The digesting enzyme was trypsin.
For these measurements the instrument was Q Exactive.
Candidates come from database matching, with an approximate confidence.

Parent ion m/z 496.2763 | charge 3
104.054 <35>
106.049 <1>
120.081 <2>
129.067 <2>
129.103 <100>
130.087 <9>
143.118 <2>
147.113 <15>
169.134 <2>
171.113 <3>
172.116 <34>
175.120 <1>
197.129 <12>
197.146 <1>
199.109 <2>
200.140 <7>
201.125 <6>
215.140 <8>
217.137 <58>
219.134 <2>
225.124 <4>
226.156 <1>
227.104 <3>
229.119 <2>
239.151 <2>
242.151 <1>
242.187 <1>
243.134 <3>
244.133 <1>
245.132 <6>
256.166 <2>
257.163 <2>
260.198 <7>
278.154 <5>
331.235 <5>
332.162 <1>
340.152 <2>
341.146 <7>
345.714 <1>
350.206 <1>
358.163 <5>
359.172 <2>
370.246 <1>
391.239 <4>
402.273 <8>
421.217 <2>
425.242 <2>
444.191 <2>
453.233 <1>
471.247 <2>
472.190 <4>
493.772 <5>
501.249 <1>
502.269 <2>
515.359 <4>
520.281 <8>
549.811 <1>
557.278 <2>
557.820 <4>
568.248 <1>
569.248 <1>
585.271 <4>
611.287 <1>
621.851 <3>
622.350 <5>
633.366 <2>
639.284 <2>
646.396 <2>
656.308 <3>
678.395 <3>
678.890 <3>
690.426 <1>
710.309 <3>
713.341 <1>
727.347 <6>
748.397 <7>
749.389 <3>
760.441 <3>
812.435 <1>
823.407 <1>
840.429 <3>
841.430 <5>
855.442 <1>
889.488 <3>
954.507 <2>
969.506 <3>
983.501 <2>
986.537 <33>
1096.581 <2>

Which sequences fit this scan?
1) MLGAKPENMLAALK (confidence 99%)

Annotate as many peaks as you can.
m/z 129.103: y1-18
m/z 217.137: a2
m/z 104.054: imm. M
m/z 986.537: y9
m/z 147.113: y1
m/z 130.087: y1-17
m/z 402.273: y4
m/z 200.140: internal-AK
m/z 341.146: internal-PEN
m/z 260.198: y2
m/z 245.132: b2
m/z 841.430: b8
m/z 493.772: y9(2+)
m/z 622.350: y12(2+) 13C
m/z 331.235: y3
m/z 557.820: y10(2+)
m/z 515.359: y5
m/z 585.271: internal-PENML
m/z 472.190: internal-PENM
m/z 760.441: y7
m/z 621.851: y12(2+)
m/z 656.308: internal-PENMLA
m/z 678.890: y13(2+) 13C
m/z 678.395: y13(2+)
m/z 889.488: y8
m/z 969.506: y9-17
m/z 171.113: internal-LG
m/z 227.104: internal-PE
m/z 646.396: y6
m/z 257.163: internal-GAK
m/z 129.067: internal-GA
m/z 256.166: internal-LAA
m/z 143.118: internal-LG-28
m/z 421.217: b8(2+)
m/z 199.109: internal-PE-28
m/z 242.187: y2-18
m/z 226.156: internal-KP
m/z 370.246: internal-LGAK
m/z 242.151: internal-LGA

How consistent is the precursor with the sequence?
theoretical_mz=496.2755; error=+1.6 ppm.

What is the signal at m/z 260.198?
That's y2 at m/z 260.198, in other words the last 2 residues (LK), charge 1+.

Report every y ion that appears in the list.
y1, y2, y3, y4, y5, y6, y7, y8, y9, y10, y12 and y13.